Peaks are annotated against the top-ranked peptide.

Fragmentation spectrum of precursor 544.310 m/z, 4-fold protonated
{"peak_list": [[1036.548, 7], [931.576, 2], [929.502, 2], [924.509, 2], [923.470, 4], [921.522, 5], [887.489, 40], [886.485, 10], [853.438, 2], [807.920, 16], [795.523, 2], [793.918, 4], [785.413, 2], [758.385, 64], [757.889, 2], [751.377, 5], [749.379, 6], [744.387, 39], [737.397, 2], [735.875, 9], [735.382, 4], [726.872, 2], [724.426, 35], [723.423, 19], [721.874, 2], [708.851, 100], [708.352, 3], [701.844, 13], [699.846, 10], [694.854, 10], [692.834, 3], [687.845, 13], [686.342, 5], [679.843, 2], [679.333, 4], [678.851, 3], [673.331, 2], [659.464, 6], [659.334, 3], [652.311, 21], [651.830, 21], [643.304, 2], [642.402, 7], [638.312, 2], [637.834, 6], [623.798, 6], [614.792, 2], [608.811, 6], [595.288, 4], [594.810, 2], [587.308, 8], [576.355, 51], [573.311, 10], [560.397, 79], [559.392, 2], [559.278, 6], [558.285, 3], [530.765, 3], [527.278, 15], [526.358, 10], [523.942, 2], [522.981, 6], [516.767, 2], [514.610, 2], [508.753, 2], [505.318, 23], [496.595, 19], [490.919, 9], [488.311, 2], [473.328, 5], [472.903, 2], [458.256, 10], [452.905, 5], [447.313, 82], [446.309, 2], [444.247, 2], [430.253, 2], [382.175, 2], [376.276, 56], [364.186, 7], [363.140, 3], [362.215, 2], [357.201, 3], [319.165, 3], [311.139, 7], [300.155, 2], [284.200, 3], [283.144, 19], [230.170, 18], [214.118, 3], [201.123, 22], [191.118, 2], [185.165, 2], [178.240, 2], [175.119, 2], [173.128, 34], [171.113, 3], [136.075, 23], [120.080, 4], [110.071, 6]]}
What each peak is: y1 (376.276), y2 (447.313), y3 (560.397), y4 (659.464), b2 (171.113), b3 (300.155), b6 (921.522), b7 (1036.548), b8(2+) (587.308), b9(2+) (651.830), b10(2+) (708.851), b10(3+) (472.903), b11(2+) (758.385), b12(2+) (807.920), b10-H2O(2+) (699.846), b11-H2O(2+) (749.379), int(NV) (214.118), int(TYK[TMT6plex]D) (737.397), immonium H (110.071), immonium Y (136.075), whole tag (230.170)
First choice: LGETYK[TMT6plex]DHENVVIAK[TMT6plex]
Est. probability: 99%
Chemical formula: C92[13C]8H162N22[15N]2O29
Backbone bonds with an ion: 11 of 14
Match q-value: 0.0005
Protein match: Protein disulfide-isomerase (P4HB, A0ABI7YP54)
Organism: Felis catus

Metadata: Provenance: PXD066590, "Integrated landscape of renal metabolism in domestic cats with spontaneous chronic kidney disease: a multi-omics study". The analysed material came from Felis catus. The sample: material: kidney medulla. The peptides come from proteins digested with trypsin. What were the spectra measured on? Orbitrap Fusion Lumos.